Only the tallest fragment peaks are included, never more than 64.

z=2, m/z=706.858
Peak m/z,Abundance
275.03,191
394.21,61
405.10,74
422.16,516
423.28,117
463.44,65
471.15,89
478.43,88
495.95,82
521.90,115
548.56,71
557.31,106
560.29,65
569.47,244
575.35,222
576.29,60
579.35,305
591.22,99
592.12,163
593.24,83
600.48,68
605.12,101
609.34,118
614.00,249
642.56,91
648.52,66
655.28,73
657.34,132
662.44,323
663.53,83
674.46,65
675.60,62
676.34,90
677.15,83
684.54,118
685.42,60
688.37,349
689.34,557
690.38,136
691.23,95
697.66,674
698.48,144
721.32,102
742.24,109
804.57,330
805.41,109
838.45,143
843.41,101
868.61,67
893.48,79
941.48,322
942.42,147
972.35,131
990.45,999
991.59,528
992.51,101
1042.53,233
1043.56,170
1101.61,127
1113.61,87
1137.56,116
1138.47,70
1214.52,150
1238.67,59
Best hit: VSLATHNDSIAER (near certain, 99%)
Monoisotopic mass: 1411.7056 Da; Explained intensity: 33%; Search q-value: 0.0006; Species: Myxococcus xanthus; Precursor neutral mass: 1411.701 Da; Specificity: one end was not made by the enzyme; Order not shown by the fragments: I10-E12
Peak assignments:
b9²⁺	463.44
y9²⁺	521.90
y5-H2O or y10²⁺	557.31
y5	575.35
y5 isotope	576.29
b6	609.34
y11²⁺	614.00
y12-H2O²⁺	648.52
y12²⁺	657.34
y6	690.38
p-H2O²⁺	697.66
y7	804.57
y7 isotope	805.41
b8	838.45
y8	941.48
y8 isotope	942.42
y9	1042.53
y9 isotope	1043.56
y10	1113.61
b12	1238.67

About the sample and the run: Sample from Myxococcus xanthus DK 1622. Sample details: strain: DK1622; material: colony cells from interaction zone; medium: CTT agar (1.5%); pairing: wild type with wild type (non-boundary); genotype: wild type. Protease for the digest: trypsin. Acquisition: CID on LTQ Orbitrap Velos. Fragment masses are of low resolution, good to about 0.5 m/z.